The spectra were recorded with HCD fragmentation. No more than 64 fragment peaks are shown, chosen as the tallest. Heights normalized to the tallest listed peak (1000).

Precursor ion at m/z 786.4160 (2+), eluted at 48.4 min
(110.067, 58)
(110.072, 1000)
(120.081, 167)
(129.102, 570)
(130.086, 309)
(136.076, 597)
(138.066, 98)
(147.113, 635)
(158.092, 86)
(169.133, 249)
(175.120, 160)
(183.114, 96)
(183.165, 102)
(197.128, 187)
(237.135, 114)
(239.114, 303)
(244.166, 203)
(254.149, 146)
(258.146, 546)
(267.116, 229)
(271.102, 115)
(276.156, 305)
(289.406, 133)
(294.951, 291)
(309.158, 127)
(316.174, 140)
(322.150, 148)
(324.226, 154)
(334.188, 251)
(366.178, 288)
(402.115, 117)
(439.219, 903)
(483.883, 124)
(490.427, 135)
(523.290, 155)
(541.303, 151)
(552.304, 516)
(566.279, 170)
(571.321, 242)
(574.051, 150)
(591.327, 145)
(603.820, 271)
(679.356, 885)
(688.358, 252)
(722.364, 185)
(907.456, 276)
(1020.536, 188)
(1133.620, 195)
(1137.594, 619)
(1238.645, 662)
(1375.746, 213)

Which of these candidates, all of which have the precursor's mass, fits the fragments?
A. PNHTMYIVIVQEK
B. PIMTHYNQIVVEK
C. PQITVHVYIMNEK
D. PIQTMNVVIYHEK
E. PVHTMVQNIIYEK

E, that is, PVHTMVQNIIYEK. Matches among the b and y ions: 2 for A, 2 for B, 2 for C, 2 for D and 13 for E.

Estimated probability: 99%
Fragment ions:
110.072 Imm-H
129.102 y(1)-H2O
130.086 y(1)-NH3
136.076 Imm-Y
147.113 y(1)
169.133 a(2)
197.128 b(2)
237.135 internal-VH
239.114 internal-HT
258.146 y(2)-H2O
276.156 y(2)
316.174 b(3)-H2O
334.188 b(3)
439.219 y(3)
552.304 y(4)
566.279 b(5)
679.356 y(11)-H2O(2+)
688.358 y(11)(2+)
907.456 b(8)
1020.536 b(9)
1133.620 b(10)
1137.594 y(9)
1238.645 y(10)